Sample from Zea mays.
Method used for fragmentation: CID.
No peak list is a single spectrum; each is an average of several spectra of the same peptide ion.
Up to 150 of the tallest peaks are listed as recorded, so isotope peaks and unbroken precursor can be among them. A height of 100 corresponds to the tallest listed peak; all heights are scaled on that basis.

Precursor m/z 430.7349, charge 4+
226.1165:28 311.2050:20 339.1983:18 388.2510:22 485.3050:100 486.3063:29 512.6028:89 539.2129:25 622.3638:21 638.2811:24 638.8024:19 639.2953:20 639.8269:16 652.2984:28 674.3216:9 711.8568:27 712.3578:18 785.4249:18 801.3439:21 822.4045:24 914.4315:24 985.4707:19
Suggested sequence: IALGSHQEVYHPGALK (probable)
Modifications: none
Chemical formula: C78H122N22O22
Protein match: Aquaporin TIP1-1 (TIP1-1, O64964)
Protein positions: 6-21
Protein's organism: Zea mays
Residues whose order the peaks leave open: I1-A2, G4-S5, H6-V9, G13-K16
Interpreted peaks:
ion	m/z
y4	388.25
y5	485.31
y6	622.36
y7	785.42
y11^2+	639.83
y13^2+	711.86
y14^3+	512.60
internal PGA	226.12
internal PGAL	339.20
y5 M+1	486.31
y13^2+ M+1	712.36